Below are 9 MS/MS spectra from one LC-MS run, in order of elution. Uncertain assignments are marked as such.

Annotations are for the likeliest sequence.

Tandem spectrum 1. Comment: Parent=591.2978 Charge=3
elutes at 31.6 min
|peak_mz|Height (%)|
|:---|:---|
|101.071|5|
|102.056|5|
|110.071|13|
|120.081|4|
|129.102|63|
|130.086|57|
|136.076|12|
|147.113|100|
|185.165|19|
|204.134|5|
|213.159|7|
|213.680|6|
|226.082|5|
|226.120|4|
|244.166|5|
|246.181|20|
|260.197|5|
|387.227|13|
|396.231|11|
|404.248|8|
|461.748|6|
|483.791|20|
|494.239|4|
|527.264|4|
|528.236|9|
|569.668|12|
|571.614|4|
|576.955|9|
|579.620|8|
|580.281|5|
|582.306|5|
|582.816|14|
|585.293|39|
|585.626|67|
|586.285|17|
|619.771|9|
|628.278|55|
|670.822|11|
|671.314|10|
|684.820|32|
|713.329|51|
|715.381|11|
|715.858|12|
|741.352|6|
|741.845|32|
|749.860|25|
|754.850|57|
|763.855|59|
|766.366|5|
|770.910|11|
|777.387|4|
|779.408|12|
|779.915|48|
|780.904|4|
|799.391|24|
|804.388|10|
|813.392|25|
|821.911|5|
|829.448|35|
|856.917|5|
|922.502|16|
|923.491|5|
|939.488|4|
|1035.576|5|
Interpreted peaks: 147.113 = y1 | 246.181 = y2 | 404.248 = y4 | 528.236 = b8++ | 628.278 = b10++ | 684.820 = b11++ | 713.329 = b12++ | 763.855 = b13++ | 813.392 = b14++ | 129.102 = y1-H2O | 130.086 = y1-NH3 | 387.227 = y4-NH3 | 799.391 = y14-H2O++ | 619.771 = b10-NH3++ | 754.850 = b13-H2O++ | 804.388 = b14-H2O++ | 585.293 = precursor-H2O+++ | 585.626 = precursor-NH3+++ | 102.056 = imm(E) | 110.071 = imm(H)
Top candidate: RERHSEMEEAIGTVK
Estimated probability: 90%
Molecular formula: C72H122N24O26S
Matched intensity: 61%
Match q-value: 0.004
Source protein: Serine/threonine-protein kinase MRCK beta (Cdc42bpb, Q7TT50)
Protein positions: 745-759
Observed mass: 1770.872 Da

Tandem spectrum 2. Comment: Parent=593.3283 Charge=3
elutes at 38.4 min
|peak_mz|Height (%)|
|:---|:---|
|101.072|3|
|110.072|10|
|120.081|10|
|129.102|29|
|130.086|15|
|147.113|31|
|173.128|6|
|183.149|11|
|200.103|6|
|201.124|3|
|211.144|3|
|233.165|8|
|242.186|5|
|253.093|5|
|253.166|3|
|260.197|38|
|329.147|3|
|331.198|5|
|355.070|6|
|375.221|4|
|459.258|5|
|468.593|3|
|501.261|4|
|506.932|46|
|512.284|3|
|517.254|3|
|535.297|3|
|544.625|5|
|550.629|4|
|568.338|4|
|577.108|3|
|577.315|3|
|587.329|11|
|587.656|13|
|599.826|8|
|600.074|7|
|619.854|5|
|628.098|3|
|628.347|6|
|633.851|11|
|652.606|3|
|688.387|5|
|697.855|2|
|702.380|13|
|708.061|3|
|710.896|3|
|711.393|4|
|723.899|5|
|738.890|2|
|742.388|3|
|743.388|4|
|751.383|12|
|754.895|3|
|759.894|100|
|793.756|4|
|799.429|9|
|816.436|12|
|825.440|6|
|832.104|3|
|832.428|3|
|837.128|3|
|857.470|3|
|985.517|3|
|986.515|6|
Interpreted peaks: 147.113 = y1 | 260.197 = y2 | 375.221 = y3 | 512.284 = y4 | 754.895 = y12++ | 633.851 = b10++ | 702.380 = b11++ | 759.894 = b12++ | 816.436 = b13++ | 129.102 = y1-H2O | 130.086 = y1-NH3 | 242.186 = y2-H2O | 253.166 = b2-NH3 | 751.383 = b12-NH3++ | 587.329 = precursor-H2O+++ | 587.656 = precursor-NH3+++ | 253.093 = int HD | 110.072 = imm(H)
Top candidate: LRNMLIRTHMHDLK
Estimated probability: 90%
Molecular formula: C76H132N26O19S2
Matched intensity: 56%
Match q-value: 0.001
Observed mass: 1776.963 Da

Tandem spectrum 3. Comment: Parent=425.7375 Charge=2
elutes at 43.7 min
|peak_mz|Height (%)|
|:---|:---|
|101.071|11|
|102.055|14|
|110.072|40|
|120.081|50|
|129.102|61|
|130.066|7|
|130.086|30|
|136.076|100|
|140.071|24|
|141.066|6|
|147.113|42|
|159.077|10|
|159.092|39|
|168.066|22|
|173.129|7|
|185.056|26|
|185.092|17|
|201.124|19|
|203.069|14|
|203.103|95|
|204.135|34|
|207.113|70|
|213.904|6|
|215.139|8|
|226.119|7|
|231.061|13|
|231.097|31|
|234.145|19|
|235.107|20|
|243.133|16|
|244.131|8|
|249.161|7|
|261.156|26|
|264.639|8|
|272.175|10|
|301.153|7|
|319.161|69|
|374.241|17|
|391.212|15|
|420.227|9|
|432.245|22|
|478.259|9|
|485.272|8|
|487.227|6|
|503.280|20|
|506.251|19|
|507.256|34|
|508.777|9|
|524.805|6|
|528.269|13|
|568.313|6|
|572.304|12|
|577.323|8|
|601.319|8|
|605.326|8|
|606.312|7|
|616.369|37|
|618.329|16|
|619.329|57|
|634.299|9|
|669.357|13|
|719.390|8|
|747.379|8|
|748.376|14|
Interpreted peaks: 147.113 = y1 | 261.156 = y2 | 374.241 = y3 | 503.280 = y4 | 616.369 = y5 | 235.107 = b2 | 129.102 = y1-H2O | 130.086 = y1-NH3 | 244.131 = y2-NH3 | 485.272 = y4-H2O | 572.304 = b5-H2O | 207.113 = a2 | 102.055 = imm(E) | 136.076 = imm(Y)
Top candidate: AYIEINK
Estimated probability: 60%
Alternatives: AYLEINK - 30%
Observed mass: 849.460 Da

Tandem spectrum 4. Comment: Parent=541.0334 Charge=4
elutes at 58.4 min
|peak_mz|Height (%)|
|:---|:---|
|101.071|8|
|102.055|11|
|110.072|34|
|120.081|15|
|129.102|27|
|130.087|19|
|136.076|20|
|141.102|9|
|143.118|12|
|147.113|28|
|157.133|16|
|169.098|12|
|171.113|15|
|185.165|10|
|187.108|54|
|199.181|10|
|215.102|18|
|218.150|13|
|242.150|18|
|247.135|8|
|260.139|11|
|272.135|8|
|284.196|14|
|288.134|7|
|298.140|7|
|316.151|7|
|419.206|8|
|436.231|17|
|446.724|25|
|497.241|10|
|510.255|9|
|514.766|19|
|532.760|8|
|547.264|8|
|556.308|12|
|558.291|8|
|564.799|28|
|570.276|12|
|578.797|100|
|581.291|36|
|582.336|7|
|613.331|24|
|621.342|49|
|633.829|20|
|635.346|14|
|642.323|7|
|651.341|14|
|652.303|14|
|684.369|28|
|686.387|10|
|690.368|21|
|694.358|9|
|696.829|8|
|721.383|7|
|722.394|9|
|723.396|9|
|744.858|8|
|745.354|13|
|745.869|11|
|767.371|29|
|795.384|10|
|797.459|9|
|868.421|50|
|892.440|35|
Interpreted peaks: 147.113 = y1 | 795.384 = y6 | 892.440 = y7 | 446.724 = y7++ | 272.135 = b2 | 419.206 = b3 | 547.264 = b4 | 514.766 = b8++ | 578.797 = b9++ | 635.346 = b10++ | 129.102 = y1-H2O | 130.087 = y1-NH3 | 558.291 = y9-H2O++ | 570.276 = b9-NH3++ | 101.071 = imm(Q) | 102.055 = imm(E) | 120.081 = imm(F) | 136.076 = imm(Y)
Top candidate: RDFQPVREQIPEDQLYK
Estimated probability: 99%
Molecular formula: C96H149N27O30
Matched intensity: 33%
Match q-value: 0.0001
Source protein: Calcium-transporting ATPase (Atp2b3, Q0VF55)
Protein positions: 556-572
Observed mass: 2160.104 Da
Probably co-isolated: DVTWAYEAK (2+), giving 215.102 = b2 | 218.150 = y2 | 316.151 = b3 | 510.255 = y4 | 581.291 = y5 | 767.371 = y6 | 868.421 = y7

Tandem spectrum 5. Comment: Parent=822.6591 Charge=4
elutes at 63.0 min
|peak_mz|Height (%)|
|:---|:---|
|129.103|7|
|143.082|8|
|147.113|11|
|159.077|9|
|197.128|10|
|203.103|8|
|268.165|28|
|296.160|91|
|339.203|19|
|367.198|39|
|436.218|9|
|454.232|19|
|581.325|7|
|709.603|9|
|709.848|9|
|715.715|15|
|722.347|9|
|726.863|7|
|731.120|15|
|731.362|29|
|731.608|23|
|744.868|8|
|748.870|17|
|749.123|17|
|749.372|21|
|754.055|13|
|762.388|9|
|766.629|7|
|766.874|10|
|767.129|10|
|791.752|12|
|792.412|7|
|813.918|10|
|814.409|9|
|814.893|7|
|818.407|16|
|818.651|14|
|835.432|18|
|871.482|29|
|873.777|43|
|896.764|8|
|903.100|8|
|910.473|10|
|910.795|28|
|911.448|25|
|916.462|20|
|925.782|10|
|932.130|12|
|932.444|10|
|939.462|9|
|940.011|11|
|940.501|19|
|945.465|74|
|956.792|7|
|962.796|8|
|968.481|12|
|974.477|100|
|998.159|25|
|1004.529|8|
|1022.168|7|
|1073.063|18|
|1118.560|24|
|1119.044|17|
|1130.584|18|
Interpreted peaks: 147.113 = y1 | 871.482 = y15++ | 581.325 = y15+++ | 940.011 = y16++ | 1004.529 = y17++ | 1073.063 = y18++ | 715.715 = y18+++ | 1130.584 = y19++ | 754.055 = y19+++ | 791.752 = y20+++ | 835.432 = y21+++ | 873.777 = y22+++ | 916.462 = y23+++ | 945.465 = y24+++ | 974.477 = y25+++ | 998.159 = y26+++ | 748.870 = y26++++ | 766.629 = y27++++ | 296.160 = b3 | 367.198 = b4 | 454.232 = b5 | 129.103 = y1-H2O | 436.218 = b5-H2O | 197.128 = a2 | 268.165 = a3 | 339.203 = a4 | 818.407 = precursor-NH3++++ | 143.082 = int AA | 159.077 = int AS | 749.123 = y26++++ 13C | 749.372 = y26++++ 13C2 | 766.874 = y27++++ 13C | 767.129 = y27++++ 13C2 | 818.651 = precursor-NH3++++ 13C
Top candidate: (pyro)-QLAASSQDMIDHEHPESTRLTIRQAQVDK
Estimated probability: 90%
Molecular formula: C137H223N43O49S
Matched intensity: 67%
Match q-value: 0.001
Source protein: Spectrin beta chain (Sptbn2, Q68FG2)
Protein positions: 1646-1674
Observed mass: 3286.607 Da

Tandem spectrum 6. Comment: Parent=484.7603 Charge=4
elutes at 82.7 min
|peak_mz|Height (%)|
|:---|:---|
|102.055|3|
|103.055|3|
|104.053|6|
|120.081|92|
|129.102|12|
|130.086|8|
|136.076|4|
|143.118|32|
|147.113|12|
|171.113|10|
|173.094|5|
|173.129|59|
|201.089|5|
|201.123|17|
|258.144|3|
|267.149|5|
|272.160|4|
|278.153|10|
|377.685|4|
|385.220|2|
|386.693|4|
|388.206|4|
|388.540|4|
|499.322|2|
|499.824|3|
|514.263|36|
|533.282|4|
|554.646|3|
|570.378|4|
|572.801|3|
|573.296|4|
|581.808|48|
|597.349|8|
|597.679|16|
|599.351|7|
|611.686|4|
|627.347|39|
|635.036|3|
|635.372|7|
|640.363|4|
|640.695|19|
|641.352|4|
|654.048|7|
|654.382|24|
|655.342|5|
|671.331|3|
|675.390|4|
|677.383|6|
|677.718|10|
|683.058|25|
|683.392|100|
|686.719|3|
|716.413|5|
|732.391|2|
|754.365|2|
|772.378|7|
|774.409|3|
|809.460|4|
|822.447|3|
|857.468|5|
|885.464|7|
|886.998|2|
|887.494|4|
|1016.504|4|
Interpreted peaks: 147.113 = y1 | 278.153 = y2 | 533.282 = y9++ | 581.808 = y10++ | 388.206 = y10+++ | 655.342 = y11++ | 385.220 = b3 | 514.263 = b4 | 627.347 = b5 | 774.409 = b6 | 129.102 = y1-H2O | 130.086 = y1-NH3 | 572.801 = y10-H2O++ | 573.296 = y10-NH3++ | 599.351 = a5 | 671.331 = int PSRMAQ | 102.055 = imm(E) | 104.053 = imm(M) | 120.081 = imm(F) | 388.540 = y10+++ 13C
Top candidate: DRIEIFPSRMAQTIMK
Estimated probability: 90%
Molecular formula: C84H142N24O24S2
Matched intensity: 40%
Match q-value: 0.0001
Source protein: V-type proton ATPase subunit D (Atp6v1d, P57746)
Protein positions: 5-20
Observed mass: 1935.012 Da

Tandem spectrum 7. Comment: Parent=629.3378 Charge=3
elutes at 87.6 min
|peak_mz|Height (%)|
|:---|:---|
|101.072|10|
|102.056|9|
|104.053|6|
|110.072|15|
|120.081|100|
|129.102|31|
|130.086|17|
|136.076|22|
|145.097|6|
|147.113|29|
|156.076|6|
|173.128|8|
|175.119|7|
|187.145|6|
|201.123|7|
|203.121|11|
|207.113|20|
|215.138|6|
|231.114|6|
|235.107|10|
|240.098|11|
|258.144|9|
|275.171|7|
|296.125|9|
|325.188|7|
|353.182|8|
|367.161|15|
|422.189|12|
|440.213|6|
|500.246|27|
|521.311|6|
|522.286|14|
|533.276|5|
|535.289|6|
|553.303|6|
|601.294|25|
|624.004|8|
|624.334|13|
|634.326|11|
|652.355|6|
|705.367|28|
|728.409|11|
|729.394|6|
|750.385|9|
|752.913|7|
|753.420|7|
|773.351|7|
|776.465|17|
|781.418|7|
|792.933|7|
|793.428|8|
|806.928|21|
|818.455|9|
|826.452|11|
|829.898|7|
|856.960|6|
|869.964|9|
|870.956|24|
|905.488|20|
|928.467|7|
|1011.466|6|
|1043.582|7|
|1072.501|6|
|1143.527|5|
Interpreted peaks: 147.113 = y1 | 275.171 = y2 | 521.311 = y4 | 776.465 = y7 | 752.913 = y15++ | 826.452 = y16++ | 869.964 = y17++ | 235.107 = b2 | 1011.466 = b10 | 129.102 = y1-H2O | 130.086 = y1-NH3 | 258.144 = y2-NH3 | 207.113 = a2 | 101.072 = imm(Q) | 120.081 = imm(F) | 753.420 = y15++ 13C
Top candidate: FSFGGRSGNTVAALVFQK
Estimated probability: 90%
Molecular formula: C86H132N24O24
Matched intensity: 37%
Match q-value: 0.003
Source protein: EEF1A lysine methyltransferase 2 (Eef1akmt2, Q9D853)
Protein positions: 218-235
Observed mass: 1884.992 Da

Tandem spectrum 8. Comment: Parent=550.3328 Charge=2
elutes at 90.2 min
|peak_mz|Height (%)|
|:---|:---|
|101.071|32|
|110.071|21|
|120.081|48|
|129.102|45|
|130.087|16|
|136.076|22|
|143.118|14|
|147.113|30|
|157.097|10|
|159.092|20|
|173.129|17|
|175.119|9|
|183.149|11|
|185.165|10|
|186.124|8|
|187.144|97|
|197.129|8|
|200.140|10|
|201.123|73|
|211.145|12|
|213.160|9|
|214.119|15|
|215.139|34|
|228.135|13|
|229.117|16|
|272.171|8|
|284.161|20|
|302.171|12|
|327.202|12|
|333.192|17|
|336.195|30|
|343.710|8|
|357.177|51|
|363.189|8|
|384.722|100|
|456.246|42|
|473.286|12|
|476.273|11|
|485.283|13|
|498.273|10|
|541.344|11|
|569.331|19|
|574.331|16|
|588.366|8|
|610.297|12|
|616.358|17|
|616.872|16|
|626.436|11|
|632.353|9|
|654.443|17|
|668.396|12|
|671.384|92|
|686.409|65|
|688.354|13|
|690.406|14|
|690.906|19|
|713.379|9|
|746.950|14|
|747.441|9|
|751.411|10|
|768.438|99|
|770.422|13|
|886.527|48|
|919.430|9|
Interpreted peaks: none
Top candidate: unassigned
Observed mass: 1098.651 Da

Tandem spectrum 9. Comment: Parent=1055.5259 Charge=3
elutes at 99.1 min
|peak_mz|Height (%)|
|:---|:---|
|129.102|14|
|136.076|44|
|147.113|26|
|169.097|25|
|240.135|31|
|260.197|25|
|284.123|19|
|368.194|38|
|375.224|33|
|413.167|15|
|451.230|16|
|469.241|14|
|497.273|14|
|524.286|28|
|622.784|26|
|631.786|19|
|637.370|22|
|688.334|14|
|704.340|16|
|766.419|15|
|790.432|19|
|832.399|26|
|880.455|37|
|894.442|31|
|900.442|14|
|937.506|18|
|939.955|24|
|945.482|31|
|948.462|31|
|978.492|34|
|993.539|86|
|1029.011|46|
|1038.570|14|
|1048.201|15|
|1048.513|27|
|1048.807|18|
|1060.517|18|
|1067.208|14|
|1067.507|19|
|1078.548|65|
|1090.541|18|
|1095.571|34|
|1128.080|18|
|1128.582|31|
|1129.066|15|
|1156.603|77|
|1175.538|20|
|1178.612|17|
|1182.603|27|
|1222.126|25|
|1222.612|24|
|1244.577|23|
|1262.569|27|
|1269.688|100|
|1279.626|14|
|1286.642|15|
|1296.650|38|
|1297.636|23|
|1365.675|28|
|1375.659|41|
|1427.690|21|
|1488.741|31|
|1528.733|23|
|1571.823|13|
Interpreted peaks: none
Top candidate: not identified
Observed mass: 3163.556 Da

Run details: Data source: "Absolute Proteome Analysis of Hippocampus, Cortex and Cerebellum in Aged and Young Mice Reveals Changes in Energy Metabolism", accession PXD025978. The sample was obtained from Mus musculus. Experimental condition: strain: C57BL/10J; extract: SDS lysate, MED FASP LysC and trypsin digest. The enzyme used for digestion was trypsin. Spectra were acquired by HCD fragmentation; the instrument was Q Exactive HF.